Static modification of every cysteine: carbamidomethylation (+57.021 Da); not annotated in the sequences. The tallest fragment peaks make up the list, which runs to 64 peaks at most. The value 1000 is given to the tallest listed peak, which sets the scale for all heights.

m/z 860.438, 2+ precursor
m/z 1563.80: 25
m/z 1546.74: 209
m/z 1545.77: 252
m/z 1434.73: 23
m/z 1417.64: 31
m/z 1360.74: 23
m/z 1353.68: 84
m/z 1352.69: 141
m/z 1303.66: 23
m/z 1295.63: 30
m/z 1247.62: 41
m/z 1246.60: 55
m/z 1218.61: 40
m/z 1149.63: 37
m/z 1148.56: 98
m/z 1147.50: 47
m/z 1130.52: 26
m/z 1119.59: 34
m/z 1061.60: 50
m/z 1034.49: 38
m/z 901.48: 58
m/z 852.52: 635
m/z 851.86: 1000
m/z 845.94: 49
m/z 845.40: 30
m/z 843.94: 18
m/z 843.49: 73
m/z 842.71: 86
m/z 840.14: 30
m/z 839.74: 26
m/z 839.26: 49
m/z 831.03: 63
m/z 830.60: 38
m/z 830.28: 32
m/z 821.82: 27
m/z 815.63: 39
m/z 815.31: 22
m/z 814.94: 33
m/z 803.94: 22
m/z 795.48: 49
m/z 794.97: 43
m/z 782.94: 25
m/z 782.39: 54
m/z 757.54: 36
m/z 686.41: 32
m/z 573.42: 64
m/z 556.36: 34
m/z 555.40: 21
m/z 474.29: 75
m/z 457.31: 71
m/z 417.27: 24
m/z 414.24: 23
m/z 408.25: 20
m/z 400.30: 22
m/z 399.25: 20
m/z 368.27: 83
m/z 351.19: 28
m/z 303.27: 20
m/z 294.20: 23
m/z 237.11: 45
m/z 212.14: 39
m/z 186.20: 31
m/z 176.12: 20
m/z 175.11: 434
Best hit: GGPRGFSCGSAIVGGGKR (prob. 99%)
Molecular formula: C71H118N26O22S
Share of listed intensity explained: 66%
Backbone bonds with an ion: 14 of 17
Stretches of unproven order: G1-P3, G9-S10
Fragment matches: y1 = 175.11; y2 = 303.27; y4 = 417.27; y5 = 474.29; y6 = 573.42; y7 = 686.41; y8 = 757.54; y10 = 901.48; y11 = 1061.60; y12 = 1148.56; y13 = 1295.63; y14 = 1352.69; b3 = 212.14; b4 = 368.27; b11 = 1034.49; b12 = 1147.50; b13 = 1246.60; b14 = 1303.66; b15 = 1360.74; b16 = 1417.64; b17 = 1545.77; y4-H2O = 399.25; y4-NH3 = 400.30; y5-NH3 = 457.31; y6-NH3 = 556.36; b4-NH3 = 351.19; b5-NH3 = 408.25; a12 = 1119.59; a13 = 1218.61; precursor-H2O^2+ = 851.86; y12 13C = 1149.63; b13 13C = 1247.62; y14 13C = 1353.68; b17 13C = 1546.74

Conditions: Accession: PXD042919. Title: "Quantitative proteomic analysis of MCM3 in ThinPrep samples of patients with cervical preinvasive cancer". organism=Homo sapiens. Conditions of this sample: material: cervical cytology cells (ThinPrep liquid-based sample); method: Orbitrap Fusion Lumos, DDA. Digested with trypsin. Fragments were measured at unit resolution, so match them within 0.5 m/z.